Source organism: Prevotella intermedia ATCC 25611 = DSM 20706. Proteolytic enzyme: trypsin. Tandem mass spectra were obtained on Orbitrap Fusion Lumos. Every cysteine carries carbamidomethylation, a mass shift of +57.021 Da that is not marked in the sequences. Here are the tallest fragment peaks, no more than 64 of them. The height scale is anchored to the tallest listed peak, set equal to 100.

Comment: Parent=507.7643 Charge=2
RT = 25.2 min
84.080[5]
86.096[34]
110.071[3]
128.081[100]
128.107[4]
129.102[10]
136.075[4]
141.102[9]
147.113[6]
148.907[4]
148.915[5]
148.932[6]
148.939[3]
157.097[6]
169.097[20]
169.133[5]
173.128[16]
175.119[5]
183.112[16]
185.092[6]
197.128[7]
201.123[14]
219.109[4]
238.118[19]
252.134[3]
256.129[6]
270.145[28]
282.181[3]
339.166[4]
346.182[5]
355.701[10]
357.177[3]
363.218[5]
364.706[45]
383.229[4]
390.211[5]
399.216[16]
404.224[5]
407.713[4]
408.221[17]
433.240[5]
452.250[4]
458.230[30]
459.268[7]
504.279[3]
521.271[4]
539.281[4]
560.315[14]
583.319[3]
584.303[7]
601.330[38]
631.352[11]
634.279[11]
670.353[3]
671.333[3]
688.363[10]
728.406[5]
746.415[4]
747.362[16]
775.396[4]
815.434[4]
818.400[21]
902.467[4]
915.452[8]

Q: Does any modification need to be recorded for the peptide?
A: No modifications to list.

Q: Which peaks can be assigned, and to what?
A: 175.119 y_1 | 404.224 y_3 | 634.279 y_5 | 747.362 y_6 | 818.400 y_7 | 915.452 y_8 | 458.230 y_8^2 | 197.128 b_2 | 169.133 a_2 | 282.181 PAI internal | 86.096 imm. L/I

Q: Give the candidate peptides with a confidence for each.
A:
#1 VPAIDDTQR	0.99